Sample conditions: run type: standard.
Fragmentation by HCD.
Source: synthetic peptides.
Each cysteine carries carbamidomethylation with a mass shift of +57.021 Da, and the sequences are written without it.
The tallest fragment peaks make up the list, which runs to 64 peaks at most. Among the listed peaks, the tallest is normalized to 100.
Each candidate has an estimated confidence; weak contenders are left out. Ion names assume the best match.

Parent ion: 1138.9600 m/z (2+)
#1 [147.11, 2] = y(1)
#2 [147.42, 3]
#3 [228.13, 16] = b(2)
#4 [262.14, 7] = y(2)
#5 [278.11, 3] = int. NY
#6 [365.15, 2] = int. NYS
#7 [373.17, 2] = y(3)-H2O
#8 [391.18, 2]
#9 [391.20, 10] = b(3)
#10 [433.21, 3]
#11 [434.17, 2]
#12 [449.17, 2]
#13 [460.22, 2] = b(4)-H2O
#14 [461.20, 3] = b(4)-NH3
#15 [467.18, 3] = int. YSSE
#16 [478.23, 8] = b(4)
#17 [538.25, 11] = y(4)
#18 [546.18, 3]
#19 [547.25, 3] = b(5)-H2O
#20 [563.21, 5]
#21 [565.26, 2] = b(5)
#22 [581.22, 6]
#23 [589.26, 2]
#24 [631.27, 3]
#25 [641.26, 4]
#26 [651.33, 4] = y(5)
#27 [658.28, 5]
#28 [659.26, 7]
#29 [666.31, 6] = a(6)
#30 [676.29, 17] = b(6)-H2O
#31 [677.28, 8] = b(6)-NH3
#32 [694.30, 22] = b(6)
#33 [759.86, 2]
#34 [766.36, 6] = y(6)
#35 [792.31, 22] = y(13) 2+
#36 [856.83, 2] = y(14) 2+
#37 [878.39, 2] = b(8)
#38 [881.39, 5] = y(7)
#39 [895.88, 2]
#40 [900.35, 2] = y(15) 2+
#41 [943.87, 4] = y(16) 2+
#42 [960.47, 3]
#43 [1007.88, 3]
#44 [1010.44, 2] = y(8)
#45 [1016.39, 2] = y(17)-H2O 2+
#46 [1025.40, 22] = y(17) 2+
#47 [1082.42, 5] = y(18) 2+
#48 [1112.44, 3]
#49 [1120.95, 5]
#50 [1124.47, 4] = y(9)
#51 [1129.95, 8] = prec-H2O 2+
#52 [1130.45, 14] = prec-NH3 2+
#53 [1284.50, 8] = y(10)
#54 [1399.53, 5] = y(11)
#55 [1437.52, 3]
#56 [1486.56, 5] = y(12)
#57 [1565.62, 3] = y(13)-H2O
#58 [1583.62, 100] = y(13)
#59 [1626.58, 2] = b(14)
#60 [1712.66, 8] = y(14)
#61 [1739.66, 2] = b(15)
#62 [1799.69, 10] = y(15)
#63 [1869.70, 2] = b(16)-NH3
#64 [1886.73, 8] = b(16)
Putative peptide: INYSSEPSDCNEDDLFEDK
Confidence: confident, 99%
PTMs: only the fixed ones
Chemical formula: C94H137N23O41S
Calculated mass: 2275.9063 Da
Error: -0.4 ppm
Bonds covered: 18 of 18
Stretches of unproven order: none